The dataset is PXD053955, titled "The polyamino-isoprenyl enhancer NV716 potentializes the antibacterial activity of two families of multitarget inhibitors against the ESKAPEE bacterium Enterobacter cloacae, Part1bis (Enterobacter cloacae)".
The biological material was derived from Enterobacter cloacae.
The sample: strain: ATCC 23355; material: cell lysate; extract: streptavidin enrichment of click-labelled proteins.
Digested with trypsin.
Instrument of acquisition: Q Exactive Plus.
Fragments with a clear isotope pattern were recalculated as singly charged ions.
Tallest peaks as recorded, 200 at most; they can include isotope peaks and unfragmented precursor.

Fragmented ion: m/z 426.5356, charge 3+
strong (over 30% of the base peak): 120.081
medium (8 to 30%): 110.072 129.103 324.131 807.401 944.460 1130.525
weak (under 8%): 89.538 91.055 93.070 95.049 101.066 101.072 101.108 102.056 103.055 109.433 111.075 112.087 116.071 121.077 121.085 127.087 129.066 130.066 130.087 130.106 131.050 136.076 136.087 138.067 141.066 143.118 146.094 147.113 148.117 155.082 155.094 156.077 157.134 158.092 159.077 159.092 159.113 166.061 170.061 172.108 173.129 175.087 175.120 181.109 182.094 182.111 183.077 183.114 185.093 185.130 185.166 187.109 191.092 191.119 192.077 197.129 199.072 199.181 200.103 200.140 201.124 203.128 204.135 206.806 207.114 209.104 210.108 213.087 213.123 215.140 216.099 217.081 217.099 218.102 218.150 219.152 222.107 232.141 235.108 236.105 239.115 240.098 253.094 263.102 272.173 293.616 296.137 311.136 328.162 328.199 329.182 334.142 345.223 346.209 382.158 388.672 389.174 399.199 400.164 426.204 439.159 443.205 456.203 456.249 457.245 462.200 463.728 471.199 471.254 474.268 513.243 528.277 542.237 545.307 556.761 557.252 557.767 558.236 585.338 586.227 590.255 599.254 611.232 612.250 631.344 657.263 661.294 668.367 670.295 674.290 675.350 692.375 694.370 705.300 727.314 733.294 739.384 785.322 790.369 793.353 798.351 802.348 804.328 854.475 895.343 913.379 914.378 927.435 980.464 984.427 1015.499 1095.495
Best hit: FDAHDFAQQAK
Probability: 99%
PTMs: none
Elemental formula: C57H80N16O18
Precursor error: +1.0 ppm
From protein: UDP-N-acetylmuramoyl-tripeptide--D-alanyl-D-alanine ligase (murF, A0A7H8U9D9)
Observed mass: 1276.585 Da
Fragment ions:
147.113	y(1)+
218.150	y(2)+
346.209	y(3)+
474.268	y(4)+
545.307	y(5)+
692.375	y(6)+
807.401	y(7)+
944.460	y(8)+
1015.499	y(9)+
1130.525	y(10)+
263.102	b(2)+
334.142	b(3)+
471.199	b(4)+
236.105	b(4)++
586.227	b(5)+
293.616	b(5)++
733.294	b(6)+
804.328	b(7)+
129.103	y(1)-H2O+
130.087	y(1)-NH3+
200.140	y(2)-H2O+
201.124	y(2)-NH3+
101.066	y(2)-NH3++
328.199	y(3)-H2O+
329.182	y(3)-NH3+
457.245	y(4)-NH3+
528.277	y(5)-NH3+
675.350	y(6)-NH3+
790.369	y(7)-NH3+
927.435	y(8)-NH3+
463.728	y(8)-H2O++
556.761	y(10)-H2O++
557.252	y(10)-NH3++
914.378	b(8)-H2O+
235.108	a(2)+
443.205	a(4)+
705.300	a(6)+
172.108	int. AQ-CO
181.109	int. AH-CO
200.103	int. AQ
209.104	int. AH
253.094	int. HD
324.131	int. DAH
328.162	int. AQQ
399.199	int. AQQA
400.164	int. HDF
439.159	int. DAHD
462.200	int. DFAQ
101.072	Q immonium
101.108	K immonium
110.072	H immonium
120.081	F immonium
111.075	H immonium isotope
121.085	F immonium isotope
130.106	y(1)-H2O+ isotope
148.117	y(1)+ isotope
182.111	int. AH-CO isotope
210.108	int. AH isotope
219.152	y(2)+ isotope